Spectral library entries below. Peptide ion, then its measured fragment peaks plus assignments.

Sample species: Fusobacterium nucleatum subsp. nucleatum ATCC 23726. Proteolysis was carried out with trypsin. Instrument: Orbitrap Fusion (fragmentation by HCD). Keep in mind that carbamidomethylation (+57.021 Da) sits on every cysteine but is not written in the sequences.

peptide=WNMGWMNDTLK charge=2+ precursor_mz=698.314
(129.102 : 22) y1-H2O
(130.065 : 16)
(130.086 : 17) y1-NH3
(132.081 : 9)
(136.076 : 9)
(147.113 : 30) y1
(159.092 : 100) immonium W
(170.060 : 18)
(183.113 : 16)
(185.165 : 10)
(187.087 : 8)
(190.069 : 7)
(201.124 : 35)
(214.098 : 30)
(215.139 : 8) internal TL
(227.103 : 7)
(229.118 : 9)
(244.109 : 7) internal GW
(246.091 : 8) internal NM
(246.182 : 10)
(249.124 : 11)
(260.197 : 12) y2
(277.119 : 21)
(284.104 : 55) b2-NH3
(301.130 : 26) b2
(361.245 : 15) y3
(375.149 : 8) internal MGW
(476.272 : 11) y4
(486.293 : 11)
(573.285 : 8) y5-NH3
(590.316 : 20) y5
(613.223 : 7)
(630.250 : 7)
(721.356 : 31) y6
(907.435 : 10) y7
(964.456 : 25) y8
(1095.496 : 16) y9
(1112.524 : 6)
(1113.525 : 9)
(1209.540 : 7) y10
Confidence in the match: 99%

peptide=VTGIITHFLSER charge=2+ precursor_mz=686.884
(128.107 : 9)
(129.102 : 19)
(136.076 : 8)
(143.118 : 14)
(147.113 : 10)
(173.129 : 22) a2
(173.454 : 26)
(175.119 : 27) y1
(183.113 : 10) b2-H2O
(197.129 : 13) internal IT-H2O
(201.124 : 18) b2
(215.139 : 23) internal IT
(225.124 : 10)
(239.114 : 13) internal TH
(240.135 : 60) b3-H2O
(243.134 : 12)
(258.145 : 21) b3
(272.161 : 22) internal TGI
(275.208 : 14)
(343.234 : 33) a4
(354.166 : 9)
(359.120 : 12)
(371.230 : 16) b4
(391.194 : 12) y3
(394.706 : 20) y6 2+
(445.231 : 15) y7 2+
(501.773 : 9) y8 2+
(504.279 : 20) y4
(524.247 : 9)
(607.285 : 7)
(625.295 : 7)
(637.349 : 12) y11 2+
(651.347 : 51) y5
(720.369 : 13)
(738.380 : 17)
(788.406 : 59) y6
(829.479 : 8)
(889.454 : 100) y7
(1002.537 : 75) y8
(1172.642 : 37) y10
Confidence in the match: 99%

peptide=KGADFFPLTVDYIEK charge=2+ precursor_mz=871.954
(147.113 : 41) y1
(185.165 : 15)
(211.144 : 16) internal PL
(231.149 : 15)
(240.134 : 28) b3-NH3
(244.093 : 16) internal GAD
(249.160 : 14)
(257.161 : 22) b3
(258.145 : 73) y2-H2O
(276.156 : 57) y2
(279.098 : 14) internal DY
(294.182 : 30) internal PLT-H2O
(312.192 : 24) internal PLT
(316.151 : 23) internal TVD
(326.183 : 27)
(354.178 : 25) b4-H2O
(372.188 : 51) b4
(389.240 : 26) y3
(391.162 : 13) internal GADF
(474.236 : 14)
(480.254 : 17) b9-H2O 2+
(491.261 : 19) a5
(501.247 : 13) b5-H2O
(508.278 : 18)
(519.257 : 36) b5
(526.288 : 56) internal PLTVD
(552.304 : 54) y4
(638.331 : 36) a6
(666.326 : 86) b6
(671.341 : 16)
(689.352 : 27) internal PLTVDY
(766.400 : 14) y6
(867.448 : 22) y7
(876.463 : 42) b8
(959.500 : 20) b9-H2O
(977.510 : 26) b9
(1077.584 : 100) y9
(1191.605 : 76) b11
(1224.653 : 22) y10
(1354.669 : 27) b12
Confidence in the match: 99%